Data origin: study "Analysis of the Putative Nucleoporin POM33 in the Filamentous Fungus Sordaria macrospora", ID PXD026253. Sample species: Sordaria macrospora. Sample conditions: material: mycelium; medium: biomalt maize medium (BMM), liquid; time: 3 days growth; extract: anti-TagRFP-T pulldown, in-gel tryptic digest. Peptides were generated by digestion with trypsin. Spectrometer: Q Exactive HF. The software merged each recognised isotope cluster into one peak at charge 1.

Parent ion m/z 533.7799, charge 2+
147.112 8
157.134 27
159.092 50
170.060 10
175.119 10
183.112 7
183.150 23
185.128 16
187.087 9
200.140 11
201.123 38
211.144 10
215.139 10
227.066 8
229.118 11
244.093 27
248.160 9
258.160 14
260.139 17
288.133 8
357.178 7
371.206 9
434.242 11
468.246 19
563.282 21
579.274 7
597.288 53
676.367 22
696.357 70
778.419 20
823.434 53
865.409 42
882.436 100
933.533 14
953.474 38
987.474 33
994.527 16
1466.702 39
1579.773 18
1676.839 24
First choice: LAWVESFSK, almost certain
Mods: none
Monoisotopic mass: 1065.5495 Da
Matched intensity: 52%
Cleavages seen: 6 of 8
From protein: V-type proton ATPase subunit a (SMACR_08441, A0A8S8ZFZ8)
Species: Sordaria macrospora
Order taken from the database: S6-S8
Matched peaks: y1 (147.11), a2 (157.13), Imm-W (159.09), b2 (185.13), VE-CO internal (201.12), VE internal (229.12), b3 (371.21), y4 (468.25), y5-H2O (579.27), y5 (597.29), y6 (696.36), y7-NH3 (865.41), y7 (882.44), y8 (953.47)